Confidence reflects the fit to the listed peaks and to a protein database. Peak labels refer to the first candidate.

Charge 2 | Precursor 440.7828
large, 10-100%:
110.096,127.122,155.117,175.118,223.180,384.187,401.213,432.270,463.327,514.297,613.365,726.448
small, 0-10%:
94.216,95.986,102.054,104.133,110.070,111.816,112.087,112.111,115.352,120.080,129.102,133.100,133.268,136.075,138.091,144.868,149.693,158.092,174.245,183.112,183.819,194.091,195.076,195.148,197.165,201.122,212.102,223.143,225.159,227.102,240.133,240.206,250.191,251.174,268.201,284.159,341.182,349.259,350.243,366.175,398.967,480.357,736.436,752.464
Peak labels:
175.118,y1 +R
401.213,y3 +PE
514.297,y4 +L
613.365,y5 +V
726.448,y6 +L
155.117,b1 +(+26.02)-K
268.201,b2 +L
480.357,b4 +VL
158.092,y1-NH3
384.187,y3-NH3
250.191,b2-H2O
251.174,b2-NH3
349.259,b3-H2O
350.243,b3-NH3
463.327,b4-NH3
127.122,a1
240.206,a2
432.270,prec-NH3 2+
227.102,internal-PE
102.054,imm E
112.087,imm R-NH3
Proposed sequence: (+26.02)-KLVLPER
Estimated probability: 0.90
Precursor error: -3.6 ppm
Intensity explained: 75%
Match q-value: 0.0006
From protein: Signal peptidase I (Fjoh_0206, A5FNI1)
Order not shown by the fragments: P5-E6

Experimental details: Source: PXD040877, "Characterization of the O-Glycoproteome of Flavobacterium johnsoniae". organism=Flavobacterium johnsoniae UW101. The protein sample was treated with trypsin for digestion. Instrument: Orbitrap Fusion Lumos.